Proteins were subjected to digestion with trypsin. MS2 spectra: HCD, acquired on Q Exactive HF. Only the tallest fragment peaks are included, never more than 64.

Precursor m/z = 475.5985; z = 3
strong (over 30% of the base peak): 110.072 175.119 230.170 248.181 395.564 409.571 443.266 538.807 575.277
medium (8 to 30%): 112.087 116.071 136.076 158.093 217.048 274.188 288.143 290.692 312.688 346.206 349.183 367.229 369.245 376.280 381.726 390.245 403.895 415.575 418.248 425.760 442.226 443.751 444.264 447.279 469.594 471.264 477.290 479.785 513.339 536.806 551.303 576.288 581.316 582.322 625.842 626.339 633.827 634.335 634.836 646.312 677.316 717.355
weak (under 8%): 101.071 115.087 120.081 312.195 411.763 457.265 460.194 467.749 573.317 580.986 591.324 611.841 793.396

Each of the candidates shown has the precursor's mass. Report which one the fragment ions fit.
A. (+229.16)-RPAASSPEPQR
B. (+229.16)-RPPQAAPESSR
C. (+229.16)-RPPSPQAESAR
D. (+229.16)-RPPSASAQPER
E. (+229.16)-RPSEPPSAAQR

B ((+229.16)-RPPQAAPESSR). Matched b and y ions stand at 2 for A, 12 for B, 3 for C, 3 for D and 2 for E.

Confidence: 99%
Fragment ions: 101.071 Q immonium, 112.087 R-NH3 immonium, 158.093 y1-NH3+, 175.119 y1+, 230.170 whole tag, 288.143 y5++, 290.692 b3++, 346.206 b4-NH3++, 349.183 y3+, 381.726 b5-NH3++, 390.245 b5++, 425.760 b6++, 469.594 parent-H2O+++, 538.807 b8++, 573.317 b9-H2O++, 575.277 y5+, 582.322 b9++, 625.842 b10++, 626.339 b10++ 13C, 646.312 y6+, 717.355 y7+